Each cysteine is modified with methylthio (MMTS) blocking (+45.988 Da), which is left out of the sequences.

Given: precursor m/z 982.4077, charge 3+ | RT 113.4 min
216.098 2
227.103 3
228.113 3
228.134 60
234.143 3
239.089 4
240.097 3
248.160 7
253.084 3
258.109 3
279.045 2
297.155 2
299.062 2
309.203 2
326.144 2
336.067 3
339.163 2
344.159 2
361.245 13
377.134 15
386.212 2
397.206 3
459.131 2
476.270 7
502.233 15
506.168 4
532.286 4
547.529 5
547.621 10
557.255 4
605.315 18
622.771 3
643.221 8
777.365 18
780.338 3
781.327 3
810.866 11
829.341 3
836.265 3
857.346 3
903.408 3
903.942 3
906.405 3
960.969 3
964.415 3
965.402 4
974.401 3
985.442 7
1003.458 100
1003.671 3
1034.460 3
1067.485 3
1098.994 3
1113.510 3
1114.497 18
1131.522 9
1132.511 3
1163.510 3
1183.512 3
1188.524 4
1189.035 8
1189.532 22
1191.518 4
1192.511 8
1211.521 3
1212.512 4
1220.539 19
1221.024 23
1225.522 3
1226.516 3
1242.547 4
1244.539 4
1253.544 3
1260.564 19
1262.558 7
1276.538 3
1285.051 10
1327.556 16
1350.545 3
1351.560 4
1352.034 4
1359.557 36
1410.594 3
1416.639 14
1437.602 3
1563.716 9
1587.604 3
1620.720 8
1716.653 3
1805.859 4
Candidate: NICEGGEEM[Oxidation]DNKFGVEQPEGDEDLTK 99%
Mods: oxidation on M9
Explained intensity: 72%
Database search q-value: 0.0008
Organism: Homo sapiens
Peak annotations: 227.10 = int PE; 228.13 = b2; 240.10 = int EQ-H2O; 248.16 = y2; 258.11 = int EQ; 279.05 = int CE; 336.07 = int CEG; 361.25 = y3; 377.13 = b3; 476.27 = y4; 502.23 = y9 2+; 506.17 = b4; 557.26 = y10-H2O 2+; 605.32 = y5; 643.22 = int PEGDED; 777.37 = y7; 906.41 = y8; 985.44 = y9-H2O; 1003.46 = y9; 1034.46 = y18 2+; 1098.99 = y19 2+; 1113.51 = y10-H2O; 1114.50 = y10-NH3; 1131.52 = y10; 1163.51 = y20 2+; 1183.51 = y21-NH3 2+; 1188.52 = y22-CH4SO 2+; 1189.04 = y22-CH4SO 2+ isotope; 1189.53 = y22-CH4SO 2+ 2nd isotope; 1211.52 = y22-H2O 2+; 1220.54 = y22 2+; 1242.55 = y11-H2O; 1260.56 = y11; 1276.54 = y23-NH3 2+; 1285.05 = y23 2+; 1327.56 = y24-CH4SO 2+; 1350.55 = y24-H2O 2+; 1359.56 = y24 2+; 1416.64 = y13; 1563.72 = y14; 1805.86 = y16

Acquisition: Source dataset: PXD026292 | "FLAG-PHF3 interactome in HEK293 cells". Sample species: Homo sapiens. Recorded for this sample: strain: HEK293T; material: cells (anti-FLAG immunoprecipitate); time: 48 h after transfection. The peptides come from proteins digested with trypsin. How were the spectra acquired? On Q Exactive, using HCD.